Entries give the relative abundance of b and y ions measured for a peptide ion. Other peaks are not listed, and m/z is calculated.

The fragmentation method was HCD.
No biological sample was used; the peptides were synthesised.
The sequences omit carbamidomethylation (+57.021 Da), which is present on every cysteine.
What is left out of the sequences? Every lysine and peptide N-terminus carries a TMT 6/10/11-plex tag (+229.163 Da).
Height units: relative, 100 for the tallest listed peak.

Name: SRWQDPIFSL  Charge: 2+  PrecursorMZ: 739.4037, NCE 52
902.468;38 b5
787.441;26 b4
659.383;48 b3
500.264;15 b6++
473.303;44 b2
451.738;100 b5++
317.202;36 b1
219.134;36 y2
132.102;38 y1

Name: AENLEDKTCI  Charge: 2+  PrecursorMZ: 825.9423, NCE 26
1359.752;1 b8
1350.677;14 y9
1258.704;1 b7
1221.635;20 y8
1107.592;8 y7
994.508;16 y6
901.446;95 b6
865.465;22 y5
786.419;25 b5
760.395;56 b9++
750.438;100 y4
680.380;35 b8++
657.377;16 b4
629.856;32 b7++
544.293;16 b3
430.250;34 b2
301.207;23 b1
292.133;3 y2

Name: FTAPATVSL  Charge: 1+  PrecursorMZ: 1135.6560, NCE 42
818.461;3 b6
717.413;11 b5
646.376;7 b4
549.323;44 b3
478.286;95 b2
377.239;100 b1
219.134;6 y2

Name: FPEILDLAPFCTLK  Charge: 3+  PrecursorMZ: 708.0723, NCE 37
1128.650;24 b8
1065.596;3 y7
1057.613;22 b7
994.559;59 y6
944.529;100 b6
897.507;15 y5
829.502;9 b5
750.438;42 y4
716.418;44 b4
603.334;37 b3
590.407;36 y3
533.302;3 y7++
497.783;17 y6++
489.360;27 y2
474.291;1 b2
377.239;18 b1
376.276;43 y1
375.723;3 y4++

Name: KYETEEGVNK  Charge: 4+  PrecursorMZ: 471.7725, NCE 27
775.451;3 y5
697.882;13 b8++
648.348;100 b7++
646.409;11 y4
619.837;25 b6++
589.387;6 y3
555.316;29 b5++
490.794;13 b4++
490.319;84 y2
440.271;15 b3++
388.229;2 y5++
376.276;18 y1
375.749;6 b2++
295.197;3 y3++
245.663;6 y2++

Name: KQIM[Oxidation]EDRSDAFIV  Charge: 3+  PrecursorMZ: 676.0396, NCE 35
1051.505;9 y9
955.016;9 b12++
922.463;13 y8
898.474;100 b11++
824.940;52 b10++
807.436;39 y7
789.422;61 b9++
610.341;30 b6++
587.428;13 b1
552.828;17 b5++
488.307;13 b4++
414.789;65 b3++
358.247;83 b2++
294.218;48 b1++
231.170;78 y2
118.086;52 y1

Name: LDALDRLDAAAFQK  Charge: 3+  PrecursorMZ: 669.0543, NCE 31
864.514;40 y6
831.954;17 y13++
815.444;5 b13++
793.477;5 y5
774.441;55 y12++
757.429;23 b5
751.414;4 b12++
722.440;15 y4
677.880;14 b11++
651.403;15 y3
624.867;43 y9++
606.843;14 b9++
571.324;100 b8++
513.811;3 b7++
504.334;16 y2
458.281;24 b2
457.269;12 b6++
376.276;27 y1
343.254;5 b1

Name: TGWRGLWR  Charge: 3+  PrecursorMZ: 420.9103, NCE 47
574.319;8 b3
531.304;31 y4
474.282;6 y3
465.756;3 y7++
394.224;8 b5++
388.239;47 b2
365.714;20 b4++
361.198;23 y2
331.218;37 b1
175.119;100 y1

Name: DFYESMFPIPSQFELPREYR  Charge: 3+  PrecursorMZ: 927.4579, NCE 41
1421.717;5 y11
1149.512;19 b7
1002.444;45 b6
871.404;100 b5
833.463;5 y6
816.431;15 y13++
784.371;55 b4
720.379;8 y5
711.362;15 y11++
655.329;33 b3
492.266;34 b2
467.225;8 y3
417.235;12 y6++
360.693;5 y5++
345.197;49 b1
338.182;46 y2
175.119;31 y1

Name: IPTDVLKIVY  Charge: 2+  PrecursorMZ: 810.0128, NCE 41
1276.771;55 y9
1179.719;5 y8
1078.671;7 y7
963.644;17 y6
868.534;14 b6
864.576;16 y5
755.450;16 b5
751.492;29 y4
719.476;5 b9++
669.942;10 b8++
656.382;42 b4
613.400;33 b7++
440.307;2 b2
343.254;100 b1

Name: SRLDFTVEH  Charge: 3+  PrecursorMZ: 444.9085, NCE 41
949.530;5 b6
848.483;5 b5
701.414;14 b4
586.387;1 b3
524.803;2 b7++
485.235;1 y4
475.269;14 b6++
473.303;3 b2
424.745;12 b5++
351.211;100 b4++
317.202;4 b1
293.697;1 b3++
285.119;4 y2
237.155;13 b2++
156.077;83 y1

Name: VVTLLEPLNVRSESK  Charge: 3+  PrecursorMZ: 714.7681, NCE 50
1500.858;1 y11
1387.774;2 y10
1258.732;8 y9
1048.595;1 y7
934.552;2 y6
884.565;16 b6
835.484;2 y5
755.523;24 b5
679.382;22 y4
642.439;57 b4
629.869;6 y9++
592.350;9 y3
529.355;80 b3
467.780;1 y6++
463.308;26 y2
428.307;55 b2
376.276;16 y1
340.195;4 y4++
329.239;100 b1